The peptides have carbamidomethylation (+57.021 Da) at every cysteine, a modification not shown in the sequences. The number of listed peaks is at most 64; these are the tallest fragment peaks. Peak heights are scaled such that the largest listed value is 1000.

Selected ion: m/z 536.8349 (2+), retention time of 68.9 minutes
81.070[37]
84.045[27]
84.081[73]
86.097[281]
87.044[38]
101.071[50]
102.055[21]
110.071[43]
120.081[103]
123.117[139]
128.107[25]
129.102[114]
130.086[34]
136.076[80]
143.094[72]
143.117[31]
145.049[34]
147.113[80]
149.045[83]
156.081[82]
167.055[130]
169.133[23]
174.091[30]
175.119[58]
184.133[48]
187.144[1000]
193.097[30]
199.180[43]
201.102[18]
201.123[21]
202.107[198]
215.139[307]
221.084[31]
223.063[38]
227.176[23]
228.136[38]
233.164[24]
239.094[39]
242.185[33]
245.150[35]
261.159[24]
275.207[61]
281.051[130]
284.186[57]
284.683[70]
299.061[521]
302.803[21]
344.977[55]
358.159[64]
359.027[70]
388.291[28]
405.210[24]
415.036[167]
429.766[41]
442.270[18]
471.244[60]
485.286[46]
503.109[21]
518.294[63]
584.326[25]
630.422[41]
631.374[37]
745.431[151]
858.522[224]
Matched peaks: [(147.113, "y1 +K"), (275.207, "y2 +K"), (388.291, "y3 +L"), (630.422, "y5 +EL"), (745.431, "y6 +D"), (858.522, "y7 +L"), (429.766, "y7(2+)"), (215.139, "b2 +TI"), (129.102, "y1-H2O"), (130.086, "y1-NH3"), (187.144, "a2"), (358.159, "int LDE"), (471.244, "int ILDE"), (84.045, "imm. E-H2O"), (84.081, "imm. K-NH3"), (86.097, "imm. L/I"), (102.055, "imm. E")]
Best hit: TILDELLKK
How sure: 0.99
Lower-ranked matches: none in contention
Mods: none
Monoisotopic mass: 1071.6540 Da
Mass error: +1.2 ppm
Matched intensity: 46%
Bond coverage: 6 of 8
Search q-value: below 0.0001
Protein: UDP-glucuronosyltransferase (Ugt2b34, Q8K154)
Protein positions: 43-51
Species: Mus musculus
Residues whose order the peaks leave open: T1-I2, E5-L6

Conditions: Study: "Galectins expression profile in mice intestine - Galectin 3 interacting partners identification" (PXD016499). Material from Mus musculus was analysed. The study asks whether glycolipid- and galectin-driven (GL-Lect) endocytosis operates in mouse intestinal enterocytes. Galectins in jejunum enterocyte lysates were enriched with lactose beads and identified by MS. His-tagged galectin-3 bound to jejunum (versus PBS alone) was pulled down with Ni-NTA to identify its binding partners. Experimental condition: strain: C57BL/6; material: jejunum enterocytes. Digest: trypsin. The experiment used HCD for fragmentation.